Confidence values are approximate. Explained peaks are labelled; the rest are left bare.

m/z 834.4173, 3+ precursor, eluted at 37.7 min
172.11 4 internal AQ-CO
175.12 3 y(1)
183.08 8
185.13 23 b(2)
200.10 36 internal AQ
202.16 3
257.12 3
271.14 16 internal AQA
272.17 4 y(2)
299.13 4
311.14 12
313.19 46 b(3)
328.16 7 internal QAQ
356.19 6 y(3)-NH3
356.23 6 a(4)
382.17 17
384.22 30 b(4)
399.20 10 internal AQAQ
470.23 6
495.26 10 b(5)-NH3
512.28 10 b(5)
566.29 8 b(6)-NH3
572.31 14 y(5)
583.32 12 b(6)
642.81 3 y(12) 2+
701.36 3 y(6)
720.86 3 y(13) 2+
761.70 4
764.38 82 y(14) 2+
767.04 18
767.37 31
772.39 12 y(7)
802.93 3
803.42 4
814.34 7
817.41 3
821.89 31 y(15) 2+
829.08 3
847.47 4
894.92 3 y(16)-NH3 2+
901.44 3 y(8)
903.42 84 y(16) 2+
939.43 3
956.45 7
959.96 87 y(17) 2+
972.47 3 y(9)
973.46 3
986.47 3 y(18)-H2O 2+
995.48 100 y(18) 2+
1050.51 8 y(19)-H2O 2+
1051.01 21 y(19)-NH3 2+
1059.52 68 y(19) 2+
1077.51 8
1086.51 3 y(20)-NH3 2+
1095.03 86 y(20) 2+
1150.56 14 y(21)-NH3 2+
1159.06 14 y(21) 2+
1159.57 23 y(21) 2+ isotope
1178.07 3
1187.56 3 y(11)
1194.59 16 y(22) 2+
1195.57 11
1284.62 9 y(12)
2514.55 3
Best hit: IAQAQALYDSRPSQAEAEAQTPR, probability 99%
Formula: C105H169N33O38
Monoisotopic mass: 2500.2306 Da
Precursor error: -0.2 ppm
Matched intensity: 85%
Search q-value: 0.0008
Protein: Putative cytochrome c-type biogenesis protein, CycH (Pden_0511, A1AZC9)
Residues: 126-148

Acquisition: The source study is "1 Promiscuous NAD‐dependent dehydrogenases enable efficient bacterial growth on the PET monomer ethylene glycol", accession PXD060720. The sample originates from Paracoccus denitrificans SD1. Sample details: material: cells. Enzymatic digestion was performed using trypsin. Spectra were recorded on Orbitrap Exploris 480 using HCD fragmentation.